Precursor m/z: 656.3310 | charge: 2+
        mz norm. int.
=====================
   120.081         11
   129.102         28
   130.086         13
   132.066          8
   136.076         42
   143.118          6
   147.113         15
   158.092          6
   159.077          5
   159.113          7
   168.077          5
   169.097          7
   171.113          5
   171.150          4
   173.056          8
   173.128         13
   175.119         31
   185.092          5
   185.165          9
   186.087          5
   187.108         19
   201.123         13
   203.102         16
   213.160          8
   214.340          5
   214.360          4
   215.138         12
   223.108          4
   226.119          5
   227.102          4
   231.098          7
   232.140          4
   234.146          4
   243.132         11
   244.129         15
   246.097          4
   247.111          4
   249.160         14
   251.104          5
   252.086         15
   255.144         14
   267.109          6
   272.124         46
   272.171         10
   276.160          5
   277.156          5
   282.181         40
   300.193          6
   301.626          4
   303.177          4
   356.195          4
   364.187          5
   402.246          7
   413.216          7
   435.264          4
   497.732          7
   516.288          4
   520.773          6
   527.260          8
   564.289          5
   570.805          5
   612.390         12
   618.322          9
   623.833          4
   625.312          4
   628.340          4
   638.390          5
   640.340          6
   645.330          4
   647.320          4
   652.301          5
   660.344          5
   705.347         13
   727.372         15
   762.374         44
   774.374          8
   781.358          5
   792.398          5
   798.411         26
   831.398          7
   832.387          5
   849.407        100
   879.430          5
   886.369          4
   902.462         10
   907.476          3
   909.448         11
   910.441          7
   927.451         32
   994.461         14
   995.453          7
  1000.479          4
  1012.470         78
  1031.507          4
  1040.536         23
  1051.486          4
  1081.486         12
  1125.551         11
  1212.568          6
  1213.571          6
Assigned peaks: 175.119 y1; 303.177 y2; 402.246 y3; 618.322 y5; 705.347 y6; 762.374 y7; 849.407 y8; 1012.470 y9; 1125.551 y10; 187.108 b2; 300.193 b3; 158.092 y1-17; 831.398 y8-18; 832.387 y8-17; 994.461 y9-18; 995.453 y9-17; 497.732 y9-18^2+; 169.097 b2-18; 282.181 b3-18; 159.113 a2; 647.320 p-18^2+; 173.128 SI-28 internal; 201.123 SI internal; 223.108 YS-28 internal; 249.160 IY-28 internal; 251.104 YS internal; 277.156 IY internal; 364.187 SIY internal; 136.076 immonium Y
Matches:
* VSIYSGSSEVQR (very strong)
Formula: C55H90N16O21; Monoisotopic mass: 1310.6466 Da; Precursor error: +0.6 ppm; Backbone bonds with an ion: 9 of 11; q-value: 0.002; Measured neutral mass: 1310.647 Da; Order taken from the database: V1-S2, S8-E9

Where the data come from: enzyme=trypsin. Fragment spectra were generated by HCD and measured on Q Exactive HF.